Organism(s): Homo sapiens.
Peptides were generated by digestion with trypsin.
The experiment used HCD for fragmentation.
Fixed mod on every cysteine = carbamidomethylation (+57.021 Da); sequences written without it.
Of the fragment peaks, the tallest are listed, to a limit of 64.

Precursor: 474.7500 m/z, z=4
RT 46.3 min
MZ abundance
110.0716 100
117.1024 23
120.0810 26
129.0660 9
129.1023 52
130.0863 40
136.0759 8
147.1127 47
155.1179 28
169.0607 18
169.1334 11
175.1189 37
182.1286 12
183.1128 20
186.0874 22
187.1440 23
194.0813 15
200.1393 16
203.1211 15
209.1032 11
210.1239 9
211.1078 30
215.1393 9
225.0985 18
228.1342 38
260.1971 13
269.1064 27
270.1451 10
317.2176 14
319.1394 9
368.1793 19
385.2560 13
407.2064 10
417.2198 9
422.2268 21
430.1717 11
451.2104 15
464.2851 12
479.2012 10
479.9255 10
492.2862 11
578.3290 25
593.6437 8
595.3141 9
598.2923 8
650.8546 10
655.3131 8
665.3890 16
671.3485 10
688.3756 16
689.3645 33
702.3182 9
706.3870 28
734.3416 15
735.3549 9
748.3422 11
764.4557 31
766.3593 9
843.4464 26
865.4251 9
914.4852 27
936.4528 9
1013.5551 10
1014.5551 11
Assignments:
mz,ion
110.0716,immonium H
120.0810,immonium F
129.1023,y1-H2O
130.0863,y1-NH3
147.1127,y1
200.1393,a2
209.1032,internal AH
210.1239,b2-H2O
211.1078,b2-NH3
225.0985,internal HS
228.1342,b2
260.1971,y2
269.1064,internal MH
317.2176,y3
319.1394,internal NFG
422.2268,y7^2
464.2851,y4
479.9255,y13^3
578.3290,y5
595.3141,b11^2
650.8546,y12^2
689.3645,y6-NH3
706.3870,y6
843.4464,y7
865.4251,b8-NH3
914.4852,y8
1013.5551,y9
1014.5551,y9 M+1
Candidate peptides:
  VQVMHSSIVAHQNFGLK at M+1 (90%)
Formula: C84H135N25O23S
Species: Homo sapiens
Measured neutral mass: 1894.971 Da (M+1 peak)